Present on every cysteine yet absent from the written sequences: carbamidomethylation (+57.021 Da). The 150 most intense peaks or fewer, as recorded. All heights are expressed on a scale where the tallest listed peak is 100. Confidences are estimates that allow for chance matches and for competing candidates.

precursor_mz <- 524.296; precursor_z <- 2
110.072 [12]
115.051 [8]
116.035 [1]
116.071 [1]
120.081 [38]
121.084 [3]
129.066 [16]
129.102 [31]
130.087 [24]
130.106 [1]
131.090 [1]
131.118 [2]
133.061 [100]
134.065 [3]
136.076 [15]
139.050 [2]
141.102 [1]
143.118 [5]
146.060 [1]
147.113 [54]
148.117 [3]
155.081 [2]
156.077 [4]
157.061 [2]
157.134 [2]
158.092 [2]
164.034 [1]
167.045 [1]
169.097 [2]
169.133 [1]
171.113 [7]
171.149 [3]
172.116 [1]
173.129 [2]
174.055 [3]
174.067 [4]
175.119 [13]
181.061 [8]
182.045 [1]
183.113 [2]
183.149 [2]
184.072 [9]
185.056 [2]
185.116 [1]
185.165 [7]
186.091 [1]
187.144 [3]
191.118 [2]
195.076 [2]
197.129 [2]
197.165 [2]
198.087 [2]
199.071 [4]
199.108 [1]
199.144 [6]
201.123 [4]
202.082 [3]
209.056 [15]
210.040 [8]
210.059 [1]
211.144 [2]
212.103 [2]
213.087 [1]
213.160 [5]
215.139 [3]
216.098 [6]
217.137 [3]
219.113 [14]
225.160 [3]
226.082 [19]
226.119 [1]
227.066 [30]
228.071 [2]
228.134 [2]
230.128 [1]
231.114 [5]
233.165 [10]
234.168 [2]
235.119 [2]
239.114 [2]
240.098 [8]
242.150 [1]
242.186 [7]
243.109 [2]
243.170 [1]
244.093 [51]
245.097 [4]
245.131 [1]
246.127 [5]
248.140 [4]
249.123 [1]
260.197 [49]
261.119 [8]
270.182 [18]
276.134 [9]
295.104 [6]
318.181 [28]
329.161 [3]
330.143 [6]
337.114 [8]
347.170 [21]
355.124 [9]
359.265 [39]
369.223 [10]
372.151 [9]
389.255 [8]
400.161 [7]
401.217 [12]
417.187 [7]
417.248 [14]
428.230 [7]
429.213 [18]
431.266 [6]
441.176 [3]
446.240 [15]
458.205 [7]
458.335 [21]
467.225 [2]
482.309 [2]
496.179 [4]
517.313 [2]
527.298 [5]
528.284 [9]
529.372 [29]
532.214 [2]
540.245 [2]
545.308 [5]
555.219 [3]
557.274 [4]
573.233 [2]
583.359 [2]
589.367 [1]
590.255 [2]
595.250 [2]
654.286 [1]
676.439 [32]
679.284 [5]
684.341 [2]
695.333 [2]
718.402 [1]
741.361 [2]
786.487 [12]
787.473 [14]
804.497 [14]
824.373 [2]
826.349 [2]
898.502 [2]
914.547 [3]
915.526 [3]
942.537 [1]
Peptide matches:
1. DQQFAVVLK 0.99
PTMs: none; Bonds covered: 7 of 8; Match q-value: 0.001; Neutral mass: 1046.577 Da
Fragment annotation:
- 120.08: imm. F
- 121.08: imm. F M+1
- 129.10: y1-H2O
- 130.09: y1-NH3
- 130.11: y1-H2O M+1
- 131.09: y1-NH3 M+1
- 147.11: y1
- 148.12: y1 M+1
- 216.10: a2
- 226.08: b2-H2O
- 227.07: b2-NH3
- 228.07: b2-NH3 M+1
- 242.19: y2-H2O
- 243.17: y2-NH3
- 244.09: b2
- 245.10: b2 M+1
- 260.20: y2
- 270.18: internal AVV
- 318.18: internal FAV
- 347.17: internal QFA
- 355.12: b3-NH3
- 359.27: y3
- 372.15: b3
- 417.25: internal FAVV
- 446.24: internal QFAV
- 458.34: y4
- 529.37: y5
- 573.23: b5-NH3
- 590.26: b5
- 676.44: y6
- 787.47: y7-NH3
- 804.50: y7
- 915.53: y8-NH3

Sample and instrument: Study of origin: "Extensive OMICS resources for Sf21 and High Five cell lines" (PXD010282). The study covers Spodoptera frugiperda and Trichoplusia ni. Experimental condition: strain: Sf21; material: cells; extract: tryptic peptides, high pH reversed-phase prefractionated; method: MaxQuant Andromeda peak list, HCD FTMS. Proteolysis was carried out with trypsin. Fragment m/z values are singly charged equivalents where a charge could be assigned, and as recorded otherwise.